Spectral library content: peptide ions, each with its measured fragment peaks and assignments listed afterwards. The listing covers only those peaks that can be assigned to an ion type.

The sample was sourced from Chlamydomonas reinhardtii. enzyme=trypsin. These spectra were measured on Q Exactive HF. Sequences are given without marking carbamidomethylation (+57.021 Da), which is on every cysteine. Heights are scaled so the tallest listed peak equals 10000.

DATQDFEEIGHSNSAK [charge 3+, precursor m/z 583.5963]
120.081:588(Imm-F) 129.103:583(y1-H2O) 147.113:485(y1) 159.077:1530(a2) 187.072:1092(b2) 345.142:679(int(TQD)) 350.674:706(y7(2+)) 392.147:582(int(DFE))
407.216:550(y8(2+)) 419.225:620(y4) 506.257:3174(y5) 527.252:973(y10-H2O(2+)) 536.251:1529(y10(2+)) 643.315:3091(y6) 667.310:2096(y12(2+)) 700.337:10000(y7)
813.421:5453(y8) 942.467:4106(y9) 1071.506:3631(y10)
Reliability: 99%

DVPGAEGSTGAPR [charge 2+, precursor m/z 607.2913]
155.082:933(int(PG)) 169.098:229(int(AP)) 175.119:911(y1) 226.119:1390(int(PGA)) 255.145:308(y2-NH3) 272.172:263(y2) 355.160:1227(int(PGAE)) 500.247:6486(y11(2+))
588.311:1420(y6) 645.330:10000(y7) 774.375:5272(y8) 999.491:8329(y11)
Reliability: 99%

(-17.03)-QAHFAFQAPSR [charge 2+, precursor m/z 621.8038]
110.072:495(Imm-H) 175.120:439(y1) 292.140:994(a3) 320.135:3279(b3) 342.178:725(y3-NH3) 359.204:590(y3) 430.241:783(y4) 439.209:1445(a4)
467.204:1912(b4) 538.241:1736(b5) 558.300:1473(y5) 685.308:319(b6) 705.369:4652(y6) 776.405:9011(y7) 923.473:10000(y8)
Reliability: 99%